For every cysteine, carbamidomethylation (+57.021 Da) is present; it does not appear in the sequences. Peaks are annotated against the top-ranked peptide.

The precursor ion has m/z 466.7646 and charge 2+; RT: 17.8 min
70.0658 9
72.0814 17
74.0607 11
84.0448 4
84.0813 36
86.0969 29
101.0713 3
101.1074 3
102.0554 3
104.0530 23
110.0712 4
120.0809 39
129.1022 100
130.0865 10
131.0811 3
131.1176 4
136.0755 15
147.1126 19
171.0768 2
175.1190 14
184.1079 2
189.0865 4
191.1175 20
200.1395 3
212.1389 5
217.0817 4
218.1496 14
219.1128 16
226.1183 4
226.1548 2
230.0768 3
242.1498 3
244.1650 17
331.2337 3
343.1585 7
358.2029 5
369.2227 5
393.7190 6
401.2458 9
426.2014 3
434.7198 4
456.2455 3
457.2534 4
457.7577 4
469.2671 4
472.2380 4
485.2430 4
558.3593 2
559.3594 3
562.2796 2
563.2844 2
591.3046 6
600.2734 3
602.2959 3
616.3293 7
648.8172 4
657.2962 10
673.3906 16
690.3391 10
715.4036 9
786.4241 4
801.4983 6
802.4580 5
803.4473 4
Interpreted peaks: {"y1 +K": 147.1126, "y2 +A": 218.1496, "y3 +I": 331.2337, "y5 +NI": 558.3593, "y6 +D": 673.3906, "y7++ +K": 401.2458, "b5": 602.2959, "b7 +IA": 786.4241, "b7++": 393.7190, "y1-H2O": 129.1022, "y1-NH3": 130.0865, "y2-H2O": 200.1395, "precursor-H2O++": 457.7577, "int. DNI": 343.1585, "int. DNII": 456.2455, "K-NH3 immonium": 84.0813, "L/I immonium": 86.0969, "K immonium": 101.1074, "M immonium": 104.0530}
Proposed sequence: MKDNIIAK
Chance of being right: 0.99
Modifications: none; Elemental formula: C40H73N11O12S; Monoisotopic mass: 931.5161 Da; Error: -1.5 ppm; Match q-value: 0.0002; Residues whose order the peaks leave open: N4-I5

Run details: The sample was obtained from Nasonia vitripennis. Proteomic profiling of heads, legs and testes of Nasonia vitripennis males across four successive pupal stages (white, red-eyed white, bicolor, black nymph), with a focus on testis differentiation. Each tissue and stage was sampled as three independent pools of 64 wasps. Digested with trypsin. Tandem mass spectra were obtained on Q Exactive HF.